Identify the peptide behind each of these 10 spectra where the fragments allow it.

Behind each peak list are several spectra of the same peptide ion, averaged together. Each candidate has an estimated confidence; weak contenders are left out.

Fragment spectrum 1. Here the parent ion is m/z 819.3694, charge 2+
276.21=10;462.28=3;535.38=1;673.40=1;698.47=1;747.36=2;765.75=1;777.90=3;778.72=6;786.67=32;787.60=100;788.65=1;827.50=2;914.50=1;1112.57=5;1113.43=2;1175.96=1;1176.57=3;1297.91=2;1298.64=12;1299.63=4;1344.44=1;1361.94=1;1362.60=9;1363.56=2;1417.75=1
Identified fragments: [(276.21, "y2 +TR"), (462.28, "y4 +AD"), (535.38, "b3 +(+229.16)-ASF"), (698.47, "b4 +Y"), (827.50, "b5 +E"), (914.50, "b6 +S"), (1176.57, "b8 +M(+15.99)D"), (1362.60, "b10 +AD"), (1363.56, "b10 13C")]
Peptide candidates:
* (+229.16)-ASFYESM(+15.99)DADTR, 90%
Molecular formula: C66[13C]4H105N16[15N]O26S
Bond coverage: 6 of 11

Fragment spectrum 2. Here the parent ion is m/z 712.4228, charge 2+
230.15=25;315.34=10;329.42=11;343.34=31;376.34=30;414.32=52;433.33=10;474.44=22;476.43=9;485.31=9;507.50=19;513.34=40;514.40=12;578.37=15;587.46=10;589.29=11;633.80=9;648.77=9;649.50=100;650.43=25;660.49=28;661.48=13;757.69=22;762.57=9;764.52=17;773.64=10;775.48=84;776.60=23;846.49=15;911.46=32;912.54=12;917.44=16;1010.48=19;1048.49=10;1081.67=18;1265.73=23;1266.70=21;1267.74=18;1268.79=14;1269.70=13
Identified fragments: [(376.34, "y1 +K(+229.16)"), (578.37, "y3 +AM"), (649.50, "y4 +A"), (764.52, "y5 +D"), (911.46, "y6 +F"), (1010.48, "y7 +V"), (1081.67, "y8 +A"), (343.34, "b1 +(+229.16)-L"), (414.32, "b2 +A"), (513.34, "b3 +V"), (660.49, "b4 +F"), (775.48, "b5 +D"), (846.49, "b6 +A"), (917.44, "b7 +A"), (1048.49, "b8 +M"), (315.34, "a1"), (485.31, "a3"), (514.40, "b3 13C"), (650.43, "y4 13C"), (661.48, "b4 13C"), (776.60, "b5 13C"), (912.54, "y6 13C")]
Peptide candidates:
* (+229.16)-LAVFDAAMK(+229.16), 99%
Molecular formula: C60[13C]8H112N12[15N]2O16S
Bond coverage: 8 of 8

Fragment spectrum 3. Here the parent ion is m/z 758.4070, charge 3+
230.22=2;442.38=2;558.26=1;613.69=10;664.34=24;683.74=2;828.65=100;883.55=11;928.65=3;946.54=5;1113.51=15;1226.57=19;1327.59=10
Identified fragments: [(946.54, "y6"), (442.38, "b5(2+)"), (1113.51, "b7 +DD"), (1226.57, "b8 +L"), (613.69, "b8(2+)"), (1327.59, "b9 +T"), (664.34, "b9(2+)"), (828.65, "b12(2+) +TQV"), (928.65, "y6-18"), (883.55, "b5 or b13-18(2+)")]
Peptide candidates:
* (+229.16)-YTEFIDDLTTQVQNK(+229.16), 90%
Molecular formula: C96[13C]8H163N21[15N]2O33
Bond coverage: 5 of 14

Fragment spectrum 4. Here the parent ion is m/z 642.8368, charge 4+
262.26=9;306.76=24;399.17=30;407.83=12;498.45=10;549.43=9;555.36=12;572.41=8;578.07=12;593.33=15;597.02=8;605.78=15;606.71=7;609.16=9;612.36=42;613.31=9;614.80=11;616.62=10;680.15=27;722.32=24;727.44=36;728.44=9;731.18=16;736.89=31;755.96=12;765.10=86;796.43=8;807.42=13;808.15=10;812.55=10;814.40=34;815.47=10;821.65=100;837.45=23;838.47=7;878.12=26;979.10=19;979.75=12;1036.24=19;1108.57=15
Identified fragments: [(262.26, "y2 +SR"), (399.17, "y3 +H"), (555.36, "y5 +GV"), (612.36, "y6 +G"), (306.76, "y6(2+)"), (727.44, "y7 +D"), (814.40, "y8 +S"), (407.83, "y8(2+)"), (549.43, "y11(2+) +GLL"), (605.78, "y12(2+) +I"), (731.18, "y14(2+) +HL"), (578.07, "y17(3+) +GTL"), (616.62, "y18(3+) +N(+0.98)"), (593.33, "b3 +(+229.16)-ESF"), (722.32, "b4 +E"), (837.45, "b5 +N(+0.98)"), (1108.57, "b8 +GTL"), (680.15, "b10(2+) +HL"), (736.89, "b11(2+) +I"), (765.10, "b12(2+) +G"), (821.65, "b13(2+) +L"), (878.12, "b14(2+) +L"), (979.10, "b16(2+) +SD"), (1036.24, "b18(2+) +GG"), (796.43, "y8-18"), (597.02, "y12-18(2+)"), (755.96, "b12-18(2+)"), (812.55, "b13-18(2+)"), (498.45, "y4 or b7(2+)"), (613.31, "y6 13C"), (728.44, "y7 13C"), (815.47, "y8 13C"), (838.47, "b5 13C")]
Peptide candidates:
* (+229.16)-ESFEN(+0.98)GTLHLIGLLSDGGVHSR, 99%
Molecular formula: C109[13C]4H179N30[15N]O37
Bond coverage: 15 of 21

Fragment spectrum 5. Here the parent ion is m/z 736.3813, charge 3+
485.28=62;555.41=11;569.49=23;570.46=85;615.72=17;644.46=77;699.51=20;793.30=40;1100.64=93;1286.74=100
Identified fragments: [(570.46, "b4"), (1100.64, "b9"), (1286.74, "b11 +AD"), (793.30, "b14-18(2+)")]
Peptide candidates:
* (+229.16)-LGGLSNSEIADVFAEWNR, 60%
* something else, 40%

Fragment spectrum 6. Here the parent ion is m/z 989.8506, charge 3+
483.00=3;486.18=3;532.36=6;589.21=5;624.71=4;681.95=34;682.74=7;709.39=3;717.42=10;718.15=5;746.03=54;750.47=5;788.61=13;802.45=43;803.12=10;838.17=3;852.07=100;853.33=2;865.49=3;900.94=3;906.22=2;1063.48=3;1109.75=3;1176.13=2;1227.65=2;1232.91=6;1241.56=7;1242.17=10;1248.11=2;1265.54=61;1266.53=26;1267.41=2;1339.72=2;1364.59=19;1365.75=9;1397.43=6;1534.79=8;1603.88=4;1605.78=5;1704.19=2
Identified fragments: [(486.18, "y4"), (750.47, "y6 +TY"), (1265.54, "y11"), (1364.59, "y12 +V"), (1534.79, "y14 +GI"), (1605.78, "y15 +A"), (709.39, "b4"), (483.00, "b7(2+) +LAA"), (681.95, "b11(2+)"), (717.42, "b12(2+) +A"), (746.03, "b13(2+) +G"), (1603.88, "b14 +I"), (802.45, "b14(2+)"), (852.07, "b15(2+) +V"), (1109.75, "b20(2+)"), (1241.56, "b22(2+) +TY"), (1339.72, "b24(2+) +PV"), (1397.43, "b25(2+) +D"), (1266.53, "y11 13C"), (1365.75, "y12 13C")]
Peptide candidates:
* (+229.16)-ARHDLAAVLADAGIVPSDTDTYPVDR, 99%
Molecular formula: C126[13C]4H208N35[15N]O43
Bond coverage: 11 of 25

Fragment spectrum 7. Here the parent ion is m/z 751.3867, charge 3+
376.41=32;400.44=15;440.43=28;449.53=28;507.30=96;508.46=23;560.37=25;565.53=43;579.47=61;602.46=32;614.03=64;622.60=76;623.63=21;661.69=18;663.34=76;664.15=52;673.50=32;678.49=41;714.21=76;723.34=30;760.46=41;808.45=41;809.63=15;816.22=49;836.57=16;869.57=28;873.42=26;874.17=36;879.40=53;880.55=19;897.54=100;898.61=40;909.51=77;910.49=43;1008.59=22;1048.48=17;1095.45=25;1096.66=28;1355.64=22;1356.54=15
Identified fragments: [(376.41, "y1 +K(+229.16)"), (507.30, "y2 +M"), (808.45, "y5 +ADD"), (909.51, "y6 +T"), (1008.59, "y7 +V"), (1355.64, "y10 +PYS"), (678.49, "y10(2+)"), (400.44, "b2 +(+229.16)-AV"), (560.37, "b3 +C(+57.02)"), (673.50, "b4 +L"), (760.46, "b5 +S"), (897.54, "b6 +H"), (449.53, "b6(2+)"), (579.47, "b8(2+) +PY"), (723.34, "b11(2+) +SVT"), (816.22, "b13(2+) +AD"), (873.42, "b14(2+) +D"), (440.43, "b6-18(2+)"), (614.03, "b9-18(2+)"), (869.57, "a6"), (508.46, "y2 13C"), (809.63, "y5 13C"), (898.61, "b6 13C"), (910.49, "y6 13C"), (1356.54, "y10 13C")]
Peptide candidates:
* (+229.16)-AVC(+57.02)LSHPYSVTADDMK(+229.16), 99%
Molecular formula: C92[13C]8H160N22[15N]2O30S2
Bond coverage: 12 of 15

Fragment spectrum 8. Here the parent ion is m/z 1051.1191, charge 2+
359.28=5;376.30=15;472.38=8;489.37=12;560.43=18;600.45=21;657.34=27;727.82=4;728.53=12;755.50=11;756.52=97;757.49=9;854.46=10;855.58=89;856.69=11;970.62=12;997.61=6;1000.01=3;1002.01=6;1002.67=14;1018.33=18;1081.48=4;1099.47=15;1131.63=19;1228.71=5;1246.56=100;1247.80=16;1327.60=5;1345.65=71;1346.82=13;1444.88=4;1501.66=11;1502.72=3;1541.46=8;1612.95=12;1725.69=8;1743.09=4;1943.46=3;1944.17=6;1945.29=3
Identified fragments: [(376.30, "y1 +K(+229.16)"), (489.37, "y2 +L"), (560.43, "y3 +A"), (970.62, "y7"), (1099.47, "y8 +E"), (1444.88, "y11 +VVF"), (1501.66, "y12 +G"), (1743.09, "y14 +LQ"), (600.45, "b3 +(+229.16)-ELQ"), (657.34, "b4 +G"), (1002.67, "b7 +VVF"), (1131.63, "b8 +E"), (1612.95, "b13"), (1081.48, "y8-18"), (728.53, "a5"), (756.52, "y5 or b5"), (855.58, "y6 or b6"), (1246.56, "y9 or b9"), (1345.65, "y10 or b10"), (1502.72, "y12 13C")]
Peptide candidates:
* (+229.16)-ELQGVVFEDVPVALK(+229.16), 99%
Molecular formula: C92[13C]8H163N19[15N]2O27
Bond coverage: 8 of 14

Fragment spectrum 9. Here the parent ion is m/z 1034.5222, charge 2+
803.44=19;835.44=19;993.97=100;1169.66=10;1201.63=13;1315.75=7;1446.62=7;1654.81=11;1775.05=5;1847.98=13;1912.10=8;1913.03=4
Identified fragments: [(803.44, "y6"), (1654.81, "y14"), (835.44, "b6")]
Peptide candidates:
* (+229.16)-LAGSYNM(+15.99)LGLNYYTSR, 60%
* something else, 40%

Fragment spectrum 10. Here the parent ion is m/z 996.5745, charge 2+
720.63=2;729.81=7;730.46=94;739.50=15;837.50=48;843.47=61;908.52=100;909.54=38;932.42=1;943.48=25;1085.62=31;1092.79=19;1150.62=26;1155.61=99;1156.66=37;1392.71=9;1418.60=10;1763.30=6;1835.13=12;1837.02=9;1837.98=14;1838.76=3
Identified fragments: [(837.50, "y6"), (908.52, "y7 +A"), (1092.79, "y9 +AI"), (730.46, "b4"), (843.47, "b5 +L"), (1155.61, "b9"), (943.48, "a7"), (909.54, "y7 13C"), (1156.66, "b9 13C")]
Peptide candidates:
* (+229.16)-IEEELGAIAVYAGAK(+229.16), 90%
Molecular formula: C85[13C]8H152N18[15N]2O27
Bond coverage: 5 of 14

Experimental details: The sample was prepared from Zea mays. The fragments were produced by CID. Fragments were measured at unit resolution, so match them within 0.5 m/z.